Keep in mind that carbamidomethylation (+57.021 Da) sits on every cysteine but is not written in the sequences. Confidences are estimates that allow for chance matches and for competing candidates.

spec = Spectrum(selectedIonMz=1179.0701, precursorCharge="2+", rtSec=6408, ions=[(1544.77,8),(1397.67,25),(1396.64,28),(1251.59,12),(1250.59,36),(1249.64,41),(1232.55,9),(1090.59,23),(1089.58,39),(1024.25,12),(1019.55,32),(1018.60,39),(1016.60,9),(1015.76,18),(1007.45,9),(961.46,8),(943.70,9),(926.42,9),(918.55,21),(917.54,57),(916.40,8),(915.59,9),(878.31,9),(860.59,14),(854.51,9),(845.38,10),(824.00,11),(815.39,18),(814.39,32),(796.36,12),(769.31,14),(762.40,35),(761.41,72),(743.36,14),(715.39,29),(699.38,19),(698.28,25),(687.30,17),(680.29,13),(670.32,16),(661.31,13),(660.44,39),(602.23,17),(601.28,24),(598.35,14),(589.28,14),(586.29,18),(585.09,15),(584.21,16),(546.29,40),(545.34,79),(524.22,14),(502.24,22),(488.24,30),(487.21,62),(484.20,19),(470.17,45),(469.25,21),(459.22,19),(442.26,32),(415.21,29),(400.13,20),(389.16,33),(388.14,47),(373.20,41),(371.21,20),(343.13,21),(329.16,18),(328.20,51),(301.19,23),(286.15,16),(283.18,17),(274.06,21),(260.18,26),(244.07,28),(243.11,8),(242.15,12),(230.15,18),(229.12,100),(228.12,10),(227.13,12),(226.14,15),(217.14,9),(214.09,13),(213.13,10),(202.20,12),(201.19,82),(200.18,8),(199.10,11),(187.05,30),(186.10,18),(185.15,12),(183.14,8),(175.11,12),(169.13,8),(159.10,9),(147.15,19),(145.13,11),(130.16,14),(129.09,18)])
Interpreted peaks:
y1: 147.15
y2: 260.18
y3: 373.20
y5: 545.34
y6: 660.44
y7: 761.41
y8: 860.59
y9: 917.54
y10: 1018.60
y11: 1089.58
y12: 1249.64
y13: 1396.64
y17^2+: 943.70
y19^2+: 1015.76
b2: 229.12
b3: 328.20
b4: 415.21
b6: 601.28
b7: 715.39
b8: 814.39
b9: 961.46
y1-H2O: 129.09
y2-H2O: 242.15
y7-H2O: 743.36
y12-NH3: 1232.55
b7-NH3: 698.28
b8-H2O: 796.36
a2: 201.19
a7: 687.30
y6 13C: 661.31
y7 13C: 762.40
b8 13C: 815.39
y9 13C: 918.55
y10 13C: 1019.55
y12 13C: 1250.59
y13 13C: 1397.67
Call: DLVSGENVFFCATGVTDGDLLK 0.99
Calculated monoisotopic mass: 2356.1257 Da; Intensity explained: 51%; Backbone bonds with an ion: 19 of 21; Source protein: Fructose-1,6-bisphosphatase (glpX, I7FJN7); Protein positions: 286-307; Protein's organism: Mycolicibacterium smegmatis; Neutral mass: 2356.126 Da; Order not fixed by the main ion series: D1-L2, G18-D19

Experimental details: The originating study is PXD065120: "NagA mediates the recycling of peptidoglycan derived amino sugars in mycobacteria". The sample material stems from Mycolicibacterium smegmatis. Sample details: material: whole cells; medium: Middlebrook 7H9; time: mid-exponential phase (OD600 0.8); genotype: nagA deletion mutant. The digestion used trypsin. The mass spectrometer used for acquisition was Orbitrap Fusion. Expect fragment mass errors of up to 0.5 m/z.